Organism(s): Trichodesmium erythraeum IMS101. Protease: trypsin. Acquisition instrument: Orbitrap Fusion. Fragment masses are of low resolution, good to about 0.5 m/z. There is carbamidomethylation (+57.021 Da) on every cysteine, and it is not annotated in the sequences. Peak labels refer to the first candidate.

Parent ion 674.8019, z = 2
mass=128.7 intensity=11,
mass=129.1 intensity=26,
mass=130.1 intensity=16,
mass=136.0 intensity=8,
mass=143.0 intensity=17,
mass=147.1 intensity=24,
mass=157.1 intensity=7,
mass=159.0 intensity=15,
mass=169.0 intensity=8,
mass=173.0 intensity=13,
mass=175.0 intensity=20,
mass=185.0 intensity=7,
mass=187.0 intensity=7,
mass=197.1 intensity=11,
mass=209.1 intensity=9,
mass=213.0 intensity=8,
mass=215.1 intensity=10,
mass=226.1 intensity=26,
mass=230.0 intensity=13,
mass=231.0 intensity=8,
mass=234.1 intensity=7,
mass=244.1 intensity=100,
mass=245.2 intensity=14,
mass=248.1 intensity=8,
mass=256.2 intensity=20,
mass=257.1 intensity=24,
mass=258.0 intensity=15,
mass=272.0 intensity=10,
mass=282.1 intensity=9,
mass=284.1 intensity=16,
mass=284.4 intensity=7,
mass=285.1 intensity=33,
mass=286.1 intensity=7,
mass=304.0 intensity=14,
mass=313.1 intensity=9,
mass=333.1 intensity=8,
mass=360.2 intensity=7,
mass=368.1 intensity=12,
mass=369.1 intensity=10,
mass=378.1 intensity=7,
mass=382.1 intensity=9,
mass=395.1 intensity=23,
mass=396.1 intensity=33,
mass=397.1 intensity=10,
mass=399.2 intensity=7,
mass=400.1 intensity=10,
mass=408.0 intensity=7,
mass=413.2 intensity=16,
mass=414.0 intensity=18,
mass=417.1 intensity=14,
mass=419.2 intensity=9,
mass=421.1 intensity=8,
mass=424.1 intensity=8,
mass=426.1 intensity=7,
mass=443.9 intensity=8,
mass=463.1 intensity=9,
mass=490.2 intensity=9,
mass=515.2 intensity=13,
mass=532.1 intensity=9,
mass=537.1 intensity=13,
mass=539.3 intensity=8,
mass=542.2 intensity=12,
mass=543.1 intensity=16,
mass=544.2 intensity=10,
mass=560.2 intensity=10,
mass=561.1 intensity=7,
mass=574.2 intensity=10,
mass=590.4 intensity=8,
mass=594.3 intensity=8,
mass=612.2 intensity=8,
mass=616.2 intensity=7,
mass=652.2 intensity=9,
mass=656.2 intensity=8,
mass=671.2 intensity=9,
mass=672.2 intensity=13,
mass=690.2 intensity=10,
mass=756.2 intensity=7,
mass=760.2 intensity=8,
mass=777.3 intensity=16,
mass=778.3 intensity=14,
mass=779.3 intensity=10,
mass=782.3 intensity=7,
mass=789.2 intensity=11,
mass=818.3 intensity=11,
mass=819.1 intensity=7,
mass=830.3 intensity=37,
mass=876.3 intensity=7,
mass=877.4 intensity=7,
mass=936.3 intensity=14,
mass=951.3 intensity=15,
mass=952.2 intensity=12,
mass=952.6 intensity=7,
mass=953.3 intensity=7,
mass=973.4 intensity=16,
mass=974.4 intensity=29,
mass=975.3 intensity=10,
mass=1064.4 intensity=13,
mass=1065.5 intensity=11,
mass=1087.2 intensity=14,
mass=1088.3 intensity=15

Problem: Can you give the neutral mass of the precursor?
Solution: Computed: 1347.589 Da. Method: (m/z − 1.00728) × 2.

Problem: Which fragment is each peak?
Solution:
y1: 147.1
y2: 244.1
y6: 789.2
y7: 936.3
b3: 413.2
b4: 560.2
y1-H2O: 129.1
y2-H2O: 226.1
b3-NH3: 396.1
b4-H2O: 542.2
b4-NH3: 543.1
b5-H2O: 671.2
b5-NH3: 672.2
b7-NH3: 973.4
b8-NH3: 1088.3
a2: 248.1
b3-H2O or y6²⁺: 395.1
W immonium: 159.0
b3-NH3 iso1: 397.1

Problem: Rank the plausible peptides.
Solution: QFHFEWDDPK
Certainty: very high, 99%

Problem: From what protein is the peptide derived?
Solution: Photosystem antenna protein-like (Tery_1667, Q114Y6), residues 127 to 136.

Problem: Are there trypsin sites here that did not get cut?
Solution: No site was missed.